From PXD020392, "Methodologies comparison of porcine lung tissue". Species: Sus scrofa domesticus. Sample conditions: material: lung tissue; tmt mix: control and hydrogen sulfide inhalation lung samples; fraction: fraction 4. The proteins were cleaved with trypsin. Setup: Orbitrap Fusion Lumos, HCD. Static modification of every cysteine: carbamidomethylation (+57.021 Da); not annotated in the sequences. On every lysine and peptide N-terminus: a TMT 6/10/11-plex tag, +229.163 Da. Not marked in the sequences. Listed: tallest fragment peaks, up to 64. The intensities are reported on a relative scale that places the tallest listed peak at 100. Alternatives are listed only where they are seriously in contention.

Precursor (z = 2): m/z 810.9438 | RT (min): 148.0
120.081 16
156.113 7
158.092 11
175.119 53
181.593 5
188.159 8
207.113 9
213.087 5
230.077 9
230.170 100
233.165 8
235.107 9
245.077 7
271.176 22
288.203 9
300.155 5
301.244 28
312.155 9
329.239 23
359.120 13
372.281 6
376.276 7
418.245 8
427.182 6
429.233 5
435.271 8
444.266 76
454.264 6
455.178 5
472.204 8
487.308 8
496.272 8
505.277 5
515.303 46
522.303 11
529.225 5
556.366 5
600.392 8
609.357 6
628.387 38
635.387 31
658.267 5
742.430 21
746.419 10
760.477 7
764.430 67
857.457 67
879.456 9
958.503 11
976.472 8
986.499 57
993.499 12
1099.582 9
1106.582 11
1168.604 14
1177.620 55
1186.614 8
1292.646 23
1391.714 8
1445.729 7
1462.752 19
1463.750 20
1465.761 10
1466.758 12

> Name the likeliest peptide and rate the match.
1. VDALNDEISFLR [0.99]

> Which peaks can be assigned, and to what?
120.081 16 immonium F
156.113 7 n/a
158.092 11 y1-NH3
175.119 53 y1
181.593 5 n/a
188.159 8 n/a
207.113 9 internal-SF-CO
213.087 5 n/a
230.077 9 internal-ND
230.170 100 intact tag
233.165 8 n/a
235.107 9 internal-SF
245.077 7 internal-DE
271.176 22 y2-NH3
288.203 9 y2
300.155 5 internal-DAL
301.244 28 a1
312.155 9 n/a
329.239 23 b1
359.120 13 internal-NDE
372.281 6 n/a
376.276 7 n/a
418.245 8 y3-NH3
427.182 6 n/a
429.233 5 n/a
435.271 8 y3
444.266 76 b2
454.264 6 n/a
455.178 5 n/a
472.204 8 internal-LNDE
487.308 8 a3
496.272 8 n/a
505.277 5 y4-NH3
515.303 46 b3
522.303 11 y4
529.225 5 n/a
556.366 5 n/a
600.392 8 a4
609.357 6 n/a
628.387 38 b4
635.387 31 y5
658.267 5 n/a
742.430 21 b5
746.419 10 y6-H2O
760.477 7 n/a
764.430 67 y6
857.457 67 b6
879.456 9 y7
958.503 11 a7
976.472 8 y8-NH3
986.499 57 b7
993.499 12 y8
1099.582 9 b8
1106.582 11 y9
1168.604 14 b9-H2O
1177.620 55 y10
1186.614 8 b9
1292.646 23 y11
1391.714 8 n/a
1445.729 7 n/a
1462.752 19 n/a
1463.750 20 n/a
1465.761 10 n/a
1466.758 12 n/a

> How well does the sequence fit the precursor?
m/z calculated: 810.9434. Resulting error: +0.5 ppm.